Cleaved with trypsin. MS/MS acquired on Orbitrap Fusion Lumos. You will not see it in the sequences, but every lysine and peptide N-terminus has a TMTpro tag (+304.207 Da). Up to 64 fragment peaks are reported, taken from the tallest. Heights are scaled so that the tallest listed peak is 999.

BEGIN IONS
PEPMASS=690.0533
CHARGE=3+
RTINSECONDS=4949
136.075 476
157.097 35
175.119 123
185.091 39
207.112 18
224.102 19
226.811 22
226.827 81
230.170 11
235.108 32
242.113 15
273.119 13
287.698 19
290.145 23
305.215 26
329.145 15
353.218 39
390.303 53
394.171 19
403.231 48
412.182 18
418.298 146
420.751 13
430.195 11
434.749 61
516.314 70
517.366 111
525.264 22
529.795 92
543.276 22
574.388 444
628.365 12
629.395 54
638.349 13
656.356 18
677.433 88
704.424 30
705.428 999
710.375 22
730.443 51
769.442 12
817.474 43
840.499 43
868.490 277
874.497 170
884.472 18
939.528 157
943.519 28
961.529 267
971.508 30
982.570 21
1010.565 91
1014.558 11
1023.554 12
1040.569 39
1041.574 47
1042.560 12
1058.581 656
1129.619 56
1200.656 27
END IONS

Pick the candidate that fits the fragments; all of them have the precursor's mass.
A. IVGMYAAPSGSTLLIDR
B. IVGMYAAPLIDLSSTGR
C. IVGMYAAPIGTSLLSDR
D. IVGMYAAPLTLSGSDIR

IVGMYAAPSGSTLLIDR (A).

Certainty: very high
Assigned peaks: 136.075 imm. Y, 157.097 internal VG, 175.119 y1, 185.091 internal PS, 207.112 internal YA-CO, 224.102 internal PSG-H2O, 235.108 internal YA, 242.113 internal PSG, 273.119 y2-NH3, 290.145 y2, 305.215 tag ion, 329.145 internal PSGS, 390.303 a1, 403.231 y3, 418.298 b1, 430.195 internal PSGST, 516.314 y4, 517.366 b2, 529.795 y10(2+), 543.276 internal PSGSTL, 574.388 b3, 629.395 y5, 677.433 a4, 705.428 b4, 730.443 y6, 817.474 y7, 840.499 a5, 868.490 b5, 874.497 y8, 939.528 b6, 943.519 y9-H2O, 961.529 y9, 982.570 a7, 1010.565 b7, 1040.569 y10-H2O, 1041.574 y10-H2O iso1, 1058.581 y10, 1129.619 y11, 1200.656 y12